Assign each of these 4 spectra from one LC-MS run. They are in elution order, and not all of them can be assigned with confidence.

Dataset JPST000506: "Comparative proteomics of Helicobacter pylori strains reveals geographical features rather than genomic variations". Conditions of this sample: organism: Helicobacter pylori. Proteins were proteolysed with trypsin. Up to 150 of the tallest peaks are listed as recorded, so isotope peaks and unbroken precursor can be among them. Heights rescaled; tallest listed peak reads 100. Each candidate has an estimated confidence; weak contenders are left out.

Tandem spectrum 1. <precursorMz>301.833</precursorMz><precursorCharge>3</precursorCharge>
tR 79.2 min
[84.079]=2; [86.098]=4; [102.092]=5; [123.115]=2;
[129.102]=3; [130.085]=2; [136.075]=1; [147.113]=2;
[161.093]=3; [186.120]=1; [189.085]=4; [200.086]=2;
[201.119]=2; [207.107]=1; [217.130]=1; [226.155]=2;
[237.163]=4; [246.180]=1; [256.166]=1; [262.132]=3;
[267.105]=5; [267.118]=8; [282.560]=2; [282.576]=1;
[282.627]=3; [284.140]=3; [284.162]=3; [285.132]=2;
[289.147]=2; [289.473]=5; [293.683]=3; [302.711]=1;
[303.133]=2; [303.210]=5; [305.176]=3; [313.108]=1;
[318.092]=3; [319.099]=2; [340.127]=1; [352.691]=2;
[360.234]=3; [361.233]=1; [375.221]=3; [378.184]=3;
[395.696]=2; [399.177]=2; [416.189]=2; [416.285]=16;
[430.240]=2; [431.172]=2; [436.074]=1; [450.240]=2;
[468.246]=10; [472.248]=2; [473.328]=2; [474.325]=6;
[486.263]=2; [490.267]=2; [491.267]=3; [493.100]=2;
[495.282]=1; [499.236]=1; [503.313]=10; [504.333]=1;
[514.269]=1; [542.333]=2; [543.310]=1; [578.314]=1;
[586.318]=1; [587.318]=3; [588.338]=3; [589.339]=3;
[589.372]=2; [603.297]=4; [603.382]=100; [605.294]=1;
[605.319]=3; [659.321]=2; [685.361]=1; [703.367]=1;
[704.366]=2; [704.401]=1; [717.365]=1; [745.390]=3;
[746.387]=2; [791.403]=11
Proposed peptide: no reliable match
Observed mass: 902.477 Da

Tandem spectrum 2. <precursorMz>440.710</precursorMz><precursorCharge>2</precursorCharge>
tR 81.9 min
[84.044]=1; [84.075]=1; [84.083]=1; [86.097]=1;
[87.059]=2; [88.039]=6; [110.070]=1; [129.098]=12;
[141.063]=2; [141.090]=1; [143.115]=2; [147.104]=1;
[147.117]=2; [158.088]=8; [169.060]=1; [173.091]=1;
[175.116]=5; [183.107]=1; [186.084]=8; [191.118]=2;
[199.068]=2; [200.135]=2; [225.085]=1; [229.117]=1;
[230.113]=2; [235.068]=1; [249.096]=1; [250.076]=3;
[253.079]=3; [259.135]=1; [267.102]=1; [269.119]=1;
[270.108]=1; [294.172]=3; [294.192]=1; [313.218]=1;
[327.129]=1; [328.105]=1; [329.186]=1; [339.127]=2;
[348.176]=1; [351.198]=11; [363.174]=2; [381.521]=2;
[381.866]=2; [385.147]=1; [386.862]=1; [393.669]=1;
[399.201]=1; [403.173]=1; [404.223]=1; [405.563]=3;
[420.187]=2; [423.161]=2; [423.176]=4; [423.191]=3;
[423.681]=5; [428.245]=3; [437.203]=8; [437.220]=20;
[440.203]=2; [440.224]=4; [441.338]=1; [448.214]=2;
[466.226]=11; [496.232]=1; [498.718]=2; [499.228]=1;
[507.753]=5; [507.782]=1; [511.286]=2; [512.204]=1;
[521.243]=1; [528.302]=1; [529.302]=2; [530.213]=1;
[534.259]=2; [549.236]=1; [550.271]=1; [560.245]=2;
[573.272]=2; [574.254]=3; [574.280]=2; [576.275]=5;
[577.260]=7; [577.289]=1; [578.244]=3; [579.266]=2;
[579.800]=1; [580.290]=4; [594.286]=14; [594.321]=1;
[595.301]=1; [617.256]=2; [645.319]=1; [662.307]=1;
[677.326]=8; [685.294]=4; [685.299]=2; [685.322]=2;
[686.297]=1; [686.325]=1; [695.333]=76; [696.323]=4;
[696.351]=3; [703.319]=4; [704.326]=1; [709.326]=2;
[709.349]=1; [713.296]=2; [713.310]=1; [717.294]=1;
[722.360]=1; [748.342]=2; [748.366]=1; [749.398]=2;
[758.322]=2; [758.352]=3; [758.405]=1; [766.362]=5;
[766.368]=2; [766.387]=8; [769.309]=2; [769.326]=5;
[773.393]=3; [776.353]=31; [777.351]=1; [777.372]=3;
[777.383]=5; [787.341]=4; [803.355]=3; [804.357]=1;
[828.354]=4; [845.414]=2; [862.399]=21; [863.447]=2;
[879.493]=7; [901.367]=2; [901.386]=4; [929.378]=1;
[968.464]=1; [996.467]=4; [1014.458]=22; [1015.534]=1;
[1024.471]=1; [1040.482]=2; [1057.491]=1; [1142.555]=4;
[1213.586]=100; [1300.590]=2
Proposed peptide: NATQN(+0.98)GFK
Estimated confidence: near certain
Theoretical neutral mass: 879.4086 Da | Explained intensity: 23% | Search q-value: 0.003 | Observed mass: 879.405 Da
Peak identities: 695.333 (y6), 594.286 (y5), 466.226 (y4), 351.198 (y3), 186.084 (b2), 677.326 (y6-H2O), 577.260 (y5-NH3), 766.368 (y7), 448.214 (y4-H2O), 169.060 (b2-NH3), 748.366 (y7-H2O), 270.108 (b3-NH3), 348.176 (y6(2+)), 259.135 (a3), 512.204 (b5-H2O), 269.119 (b3-H2O), 84.044 (imm(Q-NH3)), 530.213 (b5)

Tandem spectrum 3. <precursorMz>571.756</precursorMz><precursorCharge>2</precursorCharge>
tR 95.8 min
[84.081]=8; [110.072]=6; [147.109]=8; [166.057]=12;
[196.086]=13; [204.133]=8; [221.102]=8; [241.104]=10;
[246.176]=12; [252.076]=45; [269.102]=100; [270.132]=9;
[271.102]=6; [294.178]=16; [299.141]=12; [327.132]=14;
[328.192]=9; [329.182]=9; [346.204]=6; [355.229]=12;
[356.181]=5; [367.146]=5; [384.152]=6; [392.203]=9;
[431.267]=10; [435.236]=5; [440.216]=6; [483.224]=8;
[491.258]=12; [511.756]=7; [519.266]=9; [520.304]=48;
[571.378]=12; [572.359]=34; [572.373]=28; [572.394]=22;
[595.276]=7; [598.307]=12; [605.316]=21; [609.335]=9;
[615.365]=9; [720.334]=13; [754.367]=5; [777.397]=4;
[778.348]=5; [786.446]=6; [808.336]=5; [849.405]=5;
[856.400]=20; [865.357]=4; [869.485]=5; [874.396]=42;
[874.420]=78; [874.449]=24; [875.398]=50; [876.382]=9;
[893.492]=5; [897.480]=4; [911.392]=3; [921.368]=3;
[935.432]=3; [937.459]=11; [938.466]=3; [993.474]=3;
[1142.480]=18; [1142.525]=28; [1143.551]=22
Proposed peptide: MHPGN(+0.98)NVGMGK
Estimated confidence: likely
Not ruled out: MHPGNN(+0.98)VGMGK [long shot]
Observed mass: 1141.497 Da
Peak identities, assuming the first: 269.102 (b2), 874.420 (y9), 605.316 (y6), 720.334 (y7), 491.258 (y5), 392.203 (y4), 204.133 (y2), 84.081 (imm(K-NH3)), 110.072 (imm(H)), 384.152 (int PGN(+0.98)N), 808.336 (b8), 921.368 (b9-H2O)

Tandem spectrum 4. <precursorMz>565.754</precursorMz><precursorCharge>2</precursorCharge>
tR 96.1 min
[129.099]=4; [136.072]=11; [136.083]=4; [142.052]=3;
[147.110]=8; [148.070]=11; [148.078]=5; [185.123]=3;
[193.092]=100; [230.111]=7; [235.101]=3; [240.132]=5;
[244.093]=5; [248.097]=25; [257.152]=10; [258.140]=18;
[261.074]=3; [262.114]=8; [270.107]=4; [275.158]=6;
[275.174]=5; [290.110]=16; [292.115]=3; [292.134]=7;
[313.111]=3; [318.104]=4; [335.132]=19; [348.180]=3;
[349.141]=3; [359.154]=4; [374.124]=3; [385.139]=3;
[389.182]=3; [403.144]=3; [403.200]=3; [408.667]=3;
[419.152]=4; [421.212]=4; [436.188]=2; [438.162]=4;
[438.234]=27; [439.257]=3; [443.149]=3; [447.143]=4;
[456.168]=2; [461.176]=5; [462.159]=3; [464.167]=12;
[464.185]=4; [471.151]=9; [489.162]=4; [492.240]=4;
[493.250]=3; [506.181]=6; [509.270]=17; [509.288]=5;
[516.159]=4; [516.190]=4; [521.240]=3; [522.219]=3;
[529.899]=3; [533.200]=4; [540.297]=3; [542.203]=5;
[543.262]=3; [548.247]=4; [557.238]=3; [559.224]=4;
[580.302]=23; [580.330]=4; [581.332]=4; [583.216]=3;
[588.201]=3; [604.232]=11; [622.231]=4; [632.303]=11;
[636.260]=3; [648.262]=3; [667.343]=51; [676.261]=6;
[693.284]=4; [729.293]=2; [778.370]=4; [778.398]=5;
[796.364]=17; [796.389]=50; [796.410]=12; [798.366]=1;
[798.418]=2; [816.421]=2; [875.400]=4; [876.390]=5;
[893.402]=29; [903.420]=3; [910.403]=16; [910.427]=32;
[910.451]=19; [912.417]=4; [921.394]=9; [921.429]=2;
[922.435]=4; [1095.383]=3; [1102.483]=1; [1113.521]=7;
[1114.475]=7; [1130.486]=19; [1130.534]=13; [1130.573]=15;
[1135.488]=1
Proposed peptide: (+57.02)-YNESAAYQK
Estimated confidence: likely
Observed mass: 1129.493 Da
Peak identities: 667.343 (y6), 796.389 (y7), 910.427 (y8), 893.402 (y8-NH3), 438.234 (y3), 580.302 (y5), 335.132 (b2), 258.140 (y2-NH3), 509.270 (y4), 604.232 (b5-H2O), 147.110 (y1), 230.111 (int SAA), 676.261 (b6-NH3), 275.174 (y2), 778.370 (y7-H2O), 693.284 (b6), 492.240 (y4-NH3), 533.200 (b4-H2O), 359.154 (int ESAA), 421.212 (y3-NH3), 318.104 (b2-NH3), 447.143 (b3-NH3), 464.185 (b3), 557.238 (parent-NH3(2+)), 436.188 (a3)